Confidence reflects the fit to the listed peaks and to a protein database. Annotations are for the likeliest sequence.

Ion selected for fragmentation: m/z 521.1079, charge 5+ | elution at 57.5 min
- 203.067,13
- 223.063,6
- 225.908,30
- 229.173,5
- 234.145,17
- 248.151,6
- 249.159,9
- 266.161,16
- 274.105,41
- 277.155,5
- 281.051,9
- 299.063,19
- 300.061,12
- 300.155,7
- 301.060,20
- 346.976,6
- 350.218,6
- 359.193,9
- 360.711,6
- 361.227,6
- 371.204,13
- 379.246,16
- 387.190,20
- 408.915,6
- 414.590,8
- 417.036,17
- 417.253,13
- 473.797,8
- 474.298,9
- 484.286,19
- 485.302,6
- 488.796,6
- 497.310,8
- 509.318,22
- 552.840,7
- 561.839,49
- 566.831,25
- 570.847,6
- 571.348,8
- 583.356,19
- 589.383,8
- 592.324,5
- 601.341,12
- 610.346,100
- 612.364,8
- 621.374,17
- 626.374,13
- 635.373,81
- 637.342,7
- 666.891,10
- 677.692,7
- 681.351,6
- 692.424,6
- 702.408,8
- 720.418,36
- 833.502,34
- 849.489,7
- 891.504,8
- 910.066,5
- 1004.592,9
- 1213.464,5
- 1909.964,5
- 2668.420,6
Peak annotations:
ion	m/z
int. SD	203.067
y2	234.145
b2-H2O	248.151
int. YL-CO	249.159
b2	266.161
int. SDA	274.105
int. YL	277.155
int. DAI	300.155
int. IHV	350.218
y6++	360.711
y3	371.204
b3	379.246
int. ISDA	387.190
y7++	417.253
y8++	473.797
y4	484.286
b8-NH3++	488.796
b8++	497.310
y9++	509.318
b9-H2O++	552.840
b9++	561.839
y10++	566.831
y5	583.356
b5	589.383
y11-H2O++	601.341
y11++	610.346
b10-H2O++	626.374
b10++	635.373
y12++	666.891
y6-H2O	702.408
y6	720.418
y7	833.502
Proposed peptide: HKIPIKYLEFISDAIIHVLHSK
How sure: almost certain, 99%
Molecular formula: C124H197N31O30
Theoretical neutral mass: 2600.4843 Da
Precursor mass error: +7.2 ppm
Matched intensity: 70%
Measured neutral mass: 2600.503 Da

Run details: The protease used was trypsin. Instrument = Q Exactive HF; fragmentation = HCD.